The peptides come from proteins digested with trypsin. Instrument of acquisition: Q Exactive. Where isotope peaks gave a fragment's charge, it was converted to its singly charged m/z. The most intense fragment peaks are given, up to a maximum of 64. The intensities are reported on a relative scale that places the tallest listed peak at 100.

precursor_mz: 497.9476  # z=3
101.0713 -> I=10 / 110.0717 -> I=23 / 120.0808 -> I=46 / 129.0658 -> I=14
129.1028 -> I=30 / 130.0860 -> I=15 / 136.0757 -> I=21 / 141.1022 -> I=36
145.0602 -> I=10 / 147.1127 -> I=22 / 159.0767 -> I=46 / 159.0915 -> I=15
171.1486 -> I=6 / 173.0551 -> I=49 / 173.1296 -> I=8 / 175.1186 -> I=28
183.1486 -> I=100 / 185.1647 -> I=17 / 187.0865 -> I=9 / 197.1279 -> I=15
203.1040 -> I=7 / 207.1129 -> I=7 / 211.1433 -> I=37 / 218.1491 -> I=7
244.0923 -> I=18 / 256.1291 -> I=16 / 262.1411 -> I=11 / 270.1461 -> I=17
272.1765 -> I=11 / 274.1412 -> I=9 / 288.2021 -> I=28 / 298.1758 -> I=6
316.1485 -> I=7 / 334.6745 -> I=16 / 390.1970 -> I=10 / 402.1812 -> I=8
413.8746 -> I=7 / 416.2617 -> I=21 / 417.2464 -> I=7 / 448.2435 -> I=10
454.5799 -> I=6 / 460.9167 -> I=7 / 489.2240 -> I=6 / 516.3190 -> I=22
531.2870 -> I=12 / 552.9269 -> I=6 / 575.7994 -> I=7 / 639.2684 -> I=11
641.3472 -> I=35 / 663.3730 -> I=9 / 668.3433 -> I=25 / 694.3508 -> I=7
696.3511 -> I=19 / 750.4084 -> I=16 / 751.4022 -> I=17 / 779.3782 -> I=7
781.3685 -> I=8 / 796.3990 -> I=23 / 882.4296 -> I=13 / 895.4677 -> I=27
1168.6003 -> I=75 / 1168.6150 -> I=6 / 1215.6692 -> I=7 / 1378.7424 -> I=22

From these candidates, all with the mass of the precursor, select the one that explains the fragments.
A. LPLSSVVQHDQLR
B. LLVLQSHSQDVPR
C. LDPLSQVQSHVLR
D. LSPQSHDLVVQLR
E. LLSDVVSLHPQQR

Option A: LPLSSVVQHDQLR. Series b and y, matched ions: 13 for A, 3 for B, 3 for C, 5 for D and 2 for E.

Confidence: firm
Interpreted peaks:
m/z 101.0713: immonium Q
m/z 110.0717: immonium H
m/z 175.1186: y1
m/z 183.1486: a2
m/z 211.1433: b2
m/z 244.0923: internal-DQ
m/z 256.1291: internal-SSV-H2O
m/z 274.1412: internal-SSV
m/z 288.2021: y2
m/z 298.1758: internal-PLS
m/z 334.6745: y5++
m/z 390.1970: y6-NH3++
m/z 416.2617: y3
m/z 448.2435: y7++
m/z 531.2870: y4
m/z 575.7994: y10-H2O++
m/z 641.3472: y11++
m/z 668.3433: y5
m/z 779.3782: y6-NH3
m/z 796.3990: y6
m/z 895.4677: y7
m/z 1168.6003: y10
m/z 1378.7424: y12